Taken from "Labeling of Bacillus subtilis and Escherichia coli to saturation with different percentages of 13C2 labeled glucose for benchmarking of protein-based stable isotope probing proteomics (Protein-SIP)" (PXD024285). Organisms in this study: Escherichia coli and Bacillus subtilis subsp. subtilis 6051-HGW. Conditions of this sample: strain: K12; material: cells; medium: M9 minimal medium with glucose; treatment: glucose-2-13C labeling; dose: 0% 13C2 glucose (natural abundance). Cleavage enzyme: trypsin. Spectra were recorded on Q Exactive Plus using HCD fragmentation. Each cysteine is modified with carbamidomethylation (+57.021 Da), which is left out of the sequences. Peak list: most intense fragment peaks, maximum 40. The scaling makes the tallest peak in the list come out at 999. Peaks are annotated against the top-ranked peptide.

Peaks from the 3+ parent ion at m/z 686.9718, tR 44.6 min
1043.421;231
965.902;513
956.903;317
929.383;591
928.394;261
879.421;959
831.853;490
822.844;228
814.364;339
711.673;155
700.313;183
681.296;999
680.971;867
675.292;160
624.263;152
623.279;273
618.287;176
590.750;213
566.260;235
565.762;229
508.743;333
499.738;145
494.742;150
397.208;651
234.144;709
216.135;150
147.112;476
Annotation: 147.112 (y1); 216.135 (y2-H2O); 234.144 (y2); 397.208 (y3); 499.738 (b9-H2O^2); 508.743 (b9^2); 565.762 (b10^2); 566.260 (b10^2 iso1); 590.750 (y10^2); 623.279 (b11^2); 680.971 (p-H2O^3); 681.296 (p-NH3^3); 700.313 (y6); 814.364 (y7); 822.844 (b15-H2O^2); 831.853 (b15^2); 879.421 (b8); 928.394 (y16-H2O^2); 929.383 (y8); 956.903 (b17^2); 965.902 (y17^2); 1043.421 (y9)
Best hit: KGNTSLYDHNDNTSDYSK, probability 99%
Modified residues: none | Molecular formula: C85H127N25O35 | Theoretical neutral mass: 2057.8926 Da | Explained intensity: 92% | Backbone bonds with an ion: 9 of 17 | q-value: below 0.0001 | Taxon: Escherichia coli